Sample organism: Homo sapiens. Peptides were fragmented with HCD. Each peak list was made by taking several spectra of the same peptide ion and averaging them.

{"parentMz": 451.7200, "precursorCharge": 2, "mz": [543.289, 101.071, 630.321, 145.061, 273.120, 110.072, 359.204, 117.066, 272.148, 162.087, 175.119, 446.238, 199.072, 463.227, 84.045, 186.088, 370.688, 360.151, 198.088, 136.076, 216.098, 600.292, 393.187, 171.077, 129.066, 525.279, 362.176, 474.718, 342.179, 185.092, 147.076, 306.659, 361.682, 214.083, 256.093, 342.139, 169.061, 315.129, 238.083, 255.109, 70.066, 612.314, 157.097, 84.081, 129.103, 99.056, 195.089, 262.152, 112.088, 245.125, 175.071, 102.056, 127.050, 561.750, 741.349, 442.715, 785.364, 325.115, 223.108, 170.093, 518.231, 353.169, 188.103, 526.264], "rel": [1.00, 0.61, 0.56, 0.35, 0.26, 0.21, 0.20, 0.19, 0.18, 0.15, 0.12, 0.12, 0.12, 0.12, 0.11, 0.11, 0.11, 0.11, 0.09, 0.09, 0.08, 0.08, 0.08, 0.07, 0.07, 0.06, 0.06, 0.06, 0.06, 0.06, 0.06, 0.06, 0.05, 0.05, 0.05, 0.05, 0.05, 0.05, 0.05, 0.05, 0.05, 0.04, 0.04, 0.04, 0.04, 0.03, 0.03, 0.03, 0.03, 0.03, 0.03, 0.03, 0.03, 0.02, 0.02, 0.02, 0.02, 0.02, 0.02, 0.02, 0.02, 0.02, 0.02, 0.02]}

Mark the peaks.
543.29 → y5
101.07 → imm. Q
630.32 → y6
145.06 → b2
273.12 → b3
359.20 → y3
117.07 → a2
272.15 → y5++
175.12 → y1
446.24 → y4
84.05 → imm. Q-NH3
186.09 → int. GQ
370.69 → y7-H2O++
360.15 → b4
198.09 → int. QS-H2O
216.10 → int. QS
525.28 → y5-H2O
342.18 → y3-NH3
185.09 → int. SP
306.66 → y6-H2O++
256.09 → b3-NH3
342.14 → b4-H2O
255.11 → b3-H2O
70.07 → imm. P
612.31 → y6-H2O
157.10 → int. SP-CO
262.15 → y2
112.09 → imm. R-NH3
245.13 → a3
127.05 → b2-H2O
741.35 → y7-NH3
442.72 → parent-H2O++
188.10 → int. QS-CO
526.26 → y5-NH3

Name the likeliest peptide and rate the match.
SGQSPSPSR (almost certain, 99%)

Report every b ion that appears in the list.
b2, b3 and b4.

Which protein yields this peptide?
Hornerin (HRNR, Q86YZ3), residues 537 to 545.

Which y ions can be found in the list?
y1, y2, y3, y4, y5 and y6.